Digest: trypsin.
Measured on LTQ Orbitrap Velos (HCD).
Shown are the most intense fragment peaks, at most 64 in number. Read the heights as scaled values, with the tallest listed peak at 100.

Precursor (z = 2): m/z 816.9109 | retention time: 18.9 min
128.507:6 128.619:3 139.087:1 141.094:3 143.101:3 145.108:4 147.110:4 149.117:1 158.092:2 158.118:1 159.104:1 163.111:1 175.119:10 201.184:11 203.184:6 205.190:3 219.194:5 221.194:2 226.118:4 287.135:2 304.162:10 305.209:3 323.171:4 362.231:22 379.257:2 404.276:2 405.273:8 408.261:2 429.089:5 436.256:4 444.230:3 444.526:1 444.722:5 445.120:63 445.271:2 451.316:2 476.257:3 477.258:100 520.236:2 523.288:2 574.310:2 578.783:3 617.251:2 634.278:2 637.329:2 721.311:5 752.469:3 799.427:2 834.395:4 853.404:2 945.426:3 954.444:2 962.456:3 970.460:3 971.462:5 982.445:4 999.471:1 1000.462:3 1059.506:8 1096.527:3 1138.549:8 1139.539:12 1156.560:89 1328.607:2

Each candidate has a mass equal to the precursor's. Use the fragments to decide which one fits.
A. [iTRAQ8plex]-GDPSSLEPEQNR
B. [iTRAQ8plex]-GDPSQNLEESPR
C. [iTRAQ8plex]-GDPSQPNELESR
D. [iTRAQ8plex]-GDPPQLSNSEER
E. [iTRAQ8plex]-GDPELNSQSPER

Answer: D ([iTRAQ8plex]-GDPPQLSNSEER). Matches among the b and y ions: 7 for A, 7 for B, 8 for C, 14 for D and 8 for E.

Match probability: 0.99
What each peak is:
ion	m/z
y1-17	158.09
y1	175.12
int PQ	226.12
y2-17	287.14
y2	304.16
tag ion	305.21
int PPQ	323.17
b1	362.23
int PPQL	436.26
b2	477.26
y4	520.24
int PPQLS	523.29
b3	574.31
y10^2+	578.78
y5-17	617.25
y5	634.28
int PPQLSN	637.33
y6	721.31
b5	799.43
y7	834.40
y8-17	945.43
y8	962.46
y9	1059.51
y10-18	1138.55
y10-17	1139.54
y10	1156.56